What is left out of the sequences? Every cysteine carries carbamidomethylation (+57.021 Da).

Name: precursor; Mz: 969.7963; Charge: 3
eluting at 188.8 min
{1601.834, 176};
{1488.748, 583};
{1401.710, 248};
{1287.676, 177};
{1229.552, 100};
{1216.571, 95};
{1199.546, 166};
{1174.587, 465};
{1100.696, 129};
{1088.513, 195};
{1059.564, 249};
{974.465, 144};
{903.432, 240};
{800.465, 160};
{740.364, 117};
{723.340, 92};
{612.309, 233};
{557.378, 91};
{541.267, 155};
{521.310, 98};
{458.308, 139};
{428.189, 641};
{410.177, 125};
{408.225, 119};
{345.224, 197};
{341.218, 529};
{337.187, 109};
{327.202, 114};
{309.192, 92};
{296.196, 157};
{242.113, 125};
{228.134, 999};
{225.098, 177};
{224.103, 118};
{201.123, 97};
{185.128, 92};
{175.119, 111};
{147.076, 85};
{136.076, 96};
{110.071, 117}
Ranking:
  GPSIALDTACSSSLM[Oxidation]ALQNAYQAIHSGQ 0.90
Chemical formula: C121H195N35O44S2; Monoisotopic mass: 2906.3539 Da; Error: +4.5 ppm; Bonds covered: 10 of 27; From protein: Fatty acid synthase (FASN, P49327); Protein positions: 152-179; Measured neutral mass: 2906.367 Da
Labelled peaks:
| m/z | ion |
|---|---|
| 147.076 | y1 |
| 428.189 | y4 |
| 541.267 | y5 |
| 612.309 | y6 |
| 740.364 | y7 |
| 903.432 | y8 |
| 974.465 | y9 |
| 1088.513 | y10 |
| 1216.571 | y11 |
| 242.113 | b3 |
| 410.177 | y4-H2O |
| 723.340 | y7-NH3 |
| 1199.546 | y11-NH3 |
| 224.103 | b3-H2O |
| 337.187 | b4-H2O |
| 408.225 | b5-H2O |
| 521.310 | b6-H2O |
| 1229.552 | b13-H2O |
| 110.071 | H immonium |
| 136.076 | Y immonium |

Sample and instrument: The sample comes from Homo sapiens. Sample conditions: material: breast tumour tissue (FFPE) spiked with super-SILAC mix. The experiment used HCD for fragmentation.